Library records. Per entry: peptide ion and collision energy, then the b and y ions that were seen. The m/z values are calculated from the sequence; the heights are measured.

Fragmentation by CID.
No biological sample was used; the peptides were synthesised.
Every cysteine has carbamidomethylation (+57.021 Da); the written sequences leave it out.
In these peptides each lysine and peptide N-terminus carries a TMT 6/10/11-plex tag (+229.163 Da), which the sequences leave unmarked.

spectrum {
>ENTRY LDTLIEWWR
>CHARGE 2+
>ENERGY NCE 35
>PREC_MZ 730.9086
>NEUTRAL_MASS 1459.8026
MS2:
343.254(140) [b1]
361.198(60) [y2]
458.281(789) [b2]
547.278(819) [y3]
559.329(140) [b3]
672.413(300) [b4]
676.320(90) [y4]
785.497(340) [b5]
789.404(110) [y5]
902.488(100) [y6]
914.540(999) [b6]
1003.536(879) [y7]
1100.619(340) [b7]
1118.563(330) [y8]
1286.698(110) [b8]
}

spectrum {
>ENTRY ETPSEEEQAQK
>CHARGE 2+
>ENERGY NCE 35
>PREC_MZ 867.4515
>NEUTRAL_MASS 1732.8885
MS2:
359.213(350) [b1]
376.276(210) [y1]
460.260(509) [b2]
504.334(160) [y2]
545.783(30) [y7^2+]
557.313(20) [b3]
575.371(190) [y3]
589.299(20) [y8^2+]
637.825(100) [y9^2+]
644.345(80) [b4]
688.349(100) [y10^2+]
703.430(270) [y4]
773.388(160) [b5]
832.473(220) [y5]
902.430(150) [b6]
961.515(190) [y6]
1031.473(220) [b7]
1090.558(70) [y7]
1159.532(130) [b8]
1177.590(60) [y8]
1230.569(150) [b9]
1274.643(999) [y9]
1358.627(300) [b10]
1375.690(290) [y10]
}

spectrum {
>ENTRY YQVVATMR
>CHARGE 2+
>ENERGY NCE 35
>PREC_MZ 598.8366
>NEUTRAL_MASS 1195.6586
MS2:
175.119(135) [y1]
289.160(189) [y5^2+]
306.159(108) [y2]
393.234(432) [b1]
407.207(81) [y3]
478.244(162) [y4]
521.292(648) [b2]
577.313(891) [y5]
620.361(729) [b3]
676.381(351) [y6]
719.429(999) [b4]
790.466(729) [b5]
804.440(810) [y7]
891.514(621) [b6]
1022.554(162) [b7]
}